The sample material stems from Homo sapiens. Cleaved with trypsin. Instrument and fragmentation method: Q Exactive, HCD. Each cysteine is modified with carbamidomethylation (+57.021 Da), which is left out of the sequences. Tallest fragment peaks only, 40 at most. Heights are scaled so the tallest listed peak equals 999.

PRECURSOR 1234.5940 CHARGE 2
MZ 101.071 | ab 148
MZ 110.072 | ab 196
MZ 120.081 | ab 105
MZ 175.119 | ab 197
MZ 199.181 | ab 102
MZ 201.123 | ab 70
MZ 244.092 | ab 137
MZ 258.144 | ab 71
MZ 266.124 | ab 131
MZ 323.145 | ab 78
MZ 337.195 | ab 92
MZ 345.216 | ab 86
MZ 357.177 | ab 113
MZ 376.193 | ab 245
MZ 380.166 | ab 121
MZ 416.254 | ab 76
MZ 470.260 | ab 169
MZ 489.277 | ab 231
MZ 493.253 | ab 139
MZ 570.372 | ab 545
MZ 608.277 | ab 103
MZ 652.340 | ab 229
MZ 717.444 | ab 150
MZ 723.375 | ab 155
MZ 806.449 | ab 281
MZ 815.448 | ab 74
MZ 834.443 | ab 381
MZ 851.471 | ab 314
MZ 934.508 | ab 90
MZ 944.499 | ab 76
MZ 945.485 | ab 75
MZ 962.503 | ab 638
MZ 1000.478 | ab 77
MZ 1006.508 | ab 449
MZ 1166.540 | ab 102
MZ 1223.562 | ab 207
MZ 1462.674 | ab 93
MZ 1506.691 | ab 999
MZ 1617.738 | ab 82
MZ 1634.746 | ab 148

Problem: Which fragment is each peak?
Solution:
175.119 y1
376.193 y3
489.277 y4
652.340 y5
723.375 y6
1006.508 y8
1166.540 y9
1223.562 y10
1506.691 y12
1634.746 y13
470.260 b4
834.443 b8
962.503 b9
1462.674 b13
1617.738 y13-NH3
944.499 b9-H2O
945.485 b9-NH3
199.181 a2
806.449 a8
934.508 a9
201.123 int(LS)
244.092 int(QD)
266.124 int(HQ)
323.145 int(GHQ)
357.177 int(LQD)
380.166 int(GGHQ)
101.071 Imm-Q
110.072 Imm-H

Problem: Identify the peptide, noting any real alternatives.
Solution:
- LLQDLGGHQPWGCPWAYLSNR (prob. 0.99)